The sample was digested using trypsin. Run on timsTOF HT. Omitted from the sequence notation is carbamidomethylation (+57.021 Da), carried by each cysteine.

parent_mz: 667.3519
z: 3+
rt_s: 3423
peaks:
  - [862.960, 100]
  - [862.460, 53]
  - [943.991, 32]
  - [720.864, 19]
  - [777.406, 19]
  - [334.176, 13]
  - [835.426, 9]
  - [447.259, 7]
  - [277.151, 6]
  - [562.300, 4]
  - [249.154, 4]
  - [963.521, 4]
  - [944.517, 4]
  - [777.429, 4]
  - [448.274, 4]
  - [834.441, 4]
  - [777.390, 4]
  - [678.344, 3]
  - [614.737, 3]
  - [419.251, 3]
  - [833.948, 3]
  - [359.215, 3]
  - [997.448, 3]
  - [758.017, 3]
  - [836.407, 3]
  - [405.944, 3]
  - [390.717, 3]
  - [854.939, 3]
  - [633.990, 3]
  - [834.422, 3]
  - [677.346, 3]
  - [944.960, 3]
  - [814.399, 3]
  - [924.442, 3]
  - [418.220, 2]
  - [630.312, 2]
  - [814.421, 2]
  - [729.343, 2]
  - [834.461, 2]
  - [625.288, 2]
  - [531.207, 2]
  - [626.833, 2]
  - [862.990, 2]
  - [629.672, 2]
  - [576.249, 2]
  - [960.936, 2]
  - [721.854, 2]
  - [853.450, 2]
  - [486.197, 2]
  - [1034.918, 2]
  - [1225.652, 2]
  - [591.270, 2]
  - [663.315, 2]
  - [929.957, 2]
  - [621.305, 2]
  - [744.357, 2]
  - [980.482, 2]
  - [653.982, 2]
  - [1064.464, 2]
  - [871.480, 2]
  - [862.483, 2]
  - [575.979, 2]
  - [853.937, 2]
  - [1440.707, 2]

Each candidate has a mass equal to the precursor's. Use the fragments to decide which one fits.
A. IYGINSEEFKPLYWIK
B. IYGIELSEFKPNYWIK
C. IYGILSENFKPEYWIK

Select C (IYGILSENFKPEYWIK). Count of matched b and y ions: 8 for A, 7 for B and 13 for C.

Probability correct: 99%
Peak identities: 835.426: y(6) | 418.220: y(6)^2 | 963.521: y(7) | 677.346: y(10)^2 | 1440.707: y(11) | 720.864: y(11)^2 | 777.406: y(12)^2 | 833.948: y(13)^2 | 862.460: y(14)^2 | 943.991: y(15)^2 | 277.151: b(2) | 334.176: b(3) | 447.259: b(4) | 853.450: y(14)-H2O^2 | 853.937: y(14)-NH3^2 | 576.249: int PEYW | 862.960: y(14)^2 isotope